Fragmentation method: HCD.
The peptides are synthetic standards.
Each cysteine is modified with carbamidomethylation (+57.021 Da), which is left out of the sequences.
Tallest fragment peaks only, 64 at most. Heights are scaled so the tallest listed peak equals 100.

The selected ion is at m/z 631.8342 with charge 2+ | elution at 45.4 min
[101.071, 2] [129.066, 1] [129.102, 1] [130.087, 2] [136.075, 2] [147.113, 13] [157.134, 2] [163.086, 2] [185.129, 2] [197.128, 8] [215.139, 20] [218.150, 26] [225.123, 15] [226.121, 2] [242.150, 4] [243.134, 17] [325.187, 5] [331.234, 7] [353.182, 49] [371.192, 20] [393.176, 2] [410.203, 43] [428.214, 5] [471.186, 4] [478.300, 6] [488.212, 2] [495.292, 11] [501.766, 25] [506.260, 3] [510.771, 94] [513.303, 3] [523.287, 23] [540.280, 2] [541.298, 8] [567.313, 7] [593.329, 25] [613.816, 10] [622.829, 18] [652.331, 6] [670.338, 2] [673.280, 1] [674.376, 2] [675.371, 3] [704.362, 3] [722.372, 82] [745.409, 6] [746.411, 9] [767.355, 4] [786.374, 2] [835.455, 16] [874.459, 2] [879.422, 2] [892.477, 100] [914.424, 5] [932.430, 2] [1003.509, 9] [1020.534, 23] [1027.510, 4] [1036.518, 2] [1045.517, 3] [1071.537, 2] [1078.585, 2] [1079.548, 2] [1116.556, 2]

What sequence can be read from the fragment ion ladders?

Precursor m/z 631.8342, charge 2+, neutral mass 1261.654 Da.

Here is the y series, read from the C-terminus and starting from water plus a proton (19.018):
y1 147.113: +128.095 = K
y2 218.150: +71.037 = A
y3 331.234: +113.084 = L/I
y4 478.300: +147.066 = F
y5 593.329: +115.029 = D
y6 722.372: +129.043 = E
y7 835.455: +113.083 = L/I
y8 892.477: +57.022 = G
y9 1020.534: +128.057 = Q
End of the y ladder to MH+: 242.13 = a gap consistent with E + L/I, or K + N

b series (read from the N-terminus; start 1.007, a proton):
b2 243.134: +242.127 = a gap consistent with E + L/I, or K + N
b3 371.192: +128.058 = Q
b4 428.214: +57.022 = G
b5 541.298: +113.084 = L/I
b6 670.338: +129.040 = E
b8 932.430: +262.092 = a gap consistent with D + F, or M + M
b9 1045.517: +113.087 = L/I
b10 1116.556: +71.039 = A
Final b -> MH+ less water: 128.09 = K

What the steps support is <242.127>QGLEDFLAK; they leave the rest open. L = Leu or Ile.

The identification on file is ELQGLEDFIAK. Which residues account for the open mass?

242.127 Da is EL, whose residues add up to 242.127.
The whole peptide comes to 1261.655 Da, against 1261.654 measured.

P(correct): 99%
Identified fragments: immonium Q = 101.071 | y1-18 = 129.102 | y1-17 = 130.087 | y1 = 147.113 | int(IA-28) = 157.134 | int(IA) = 185.129 | a2 = 215.139 | y2 = 218.150 | b2-18 = 225.123 | int(LQ) = 242.150 | b2 = 243.134 | y3 = 331.234 | b3-18 = 353.182 | b3 = 371.192 | b4-18 = 410.203 | b4 = 428.214 | y4 = 478.300 | y9-18(2+) = 501.766 | y9(2+) = 510.771 | a5 = 513.303 | b5-18 = 523.287 | b5 = 541.298 | y10(2+) = 567.313 | y5 = 593.329 | precursor-18(2+) = 622.829 | b6-18 = 652.331 | b6 = 670.338 | y6-18 = 704.362 | y6 = 722.372 | b7-18 = 767.355 | y7 = 835.455 | y8-18 = 874.459 | y8 = 892.477 | b8-18 = 914.424 | b8 = 932.430 | y9-17 = 1003.509 | y9 = 1020.534 | b9-18 = 1027.510 | b9 = 1045.517 | b10 = 1116.556